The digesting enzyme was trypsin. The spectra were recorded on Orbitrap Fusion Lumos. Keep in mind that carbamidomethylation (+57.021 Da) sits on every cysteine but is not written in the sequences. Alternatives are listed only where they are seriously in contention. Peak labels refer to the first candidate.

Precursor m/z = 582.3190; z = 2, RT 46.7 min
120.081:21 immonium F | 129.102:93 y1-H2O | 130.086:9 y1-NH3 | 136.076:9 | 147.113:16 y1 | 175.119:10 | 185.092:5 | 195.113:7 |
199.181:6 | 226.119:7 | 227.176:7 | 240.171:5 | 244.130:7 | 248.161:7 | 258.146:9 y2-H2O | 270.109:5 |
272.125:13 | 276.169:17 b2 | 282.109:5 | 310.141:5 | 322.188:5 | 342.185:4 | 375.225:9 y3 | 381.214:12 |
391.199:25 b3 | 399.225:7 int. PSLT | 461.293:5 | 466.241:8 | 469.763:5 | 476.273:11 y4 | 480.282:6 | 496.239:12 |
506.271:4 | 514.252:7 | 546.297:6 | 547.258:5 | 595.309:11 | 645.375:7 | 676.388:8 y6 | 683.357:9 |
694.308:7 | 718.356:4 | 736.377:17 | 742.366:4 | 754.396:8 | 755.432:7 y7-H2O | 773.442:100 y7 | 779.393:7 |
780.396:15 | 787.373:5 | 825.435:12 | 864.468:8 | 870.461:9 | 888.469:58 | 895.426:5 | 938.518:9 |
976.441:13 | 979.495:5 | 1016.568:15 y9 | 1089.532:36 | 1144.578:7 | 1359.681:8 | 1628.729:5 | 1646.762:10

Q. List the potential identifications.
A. FKDPSLTVEK - 99%
Likely interfering peptide: ILIAAHGNSLR [z=2] - 175.119 -> y1; 227.176 -> b2; 546.297 -> y5; 683.357 -> y6; 754.396 -> y7; 825.435 -> y8; 938.518 -> y9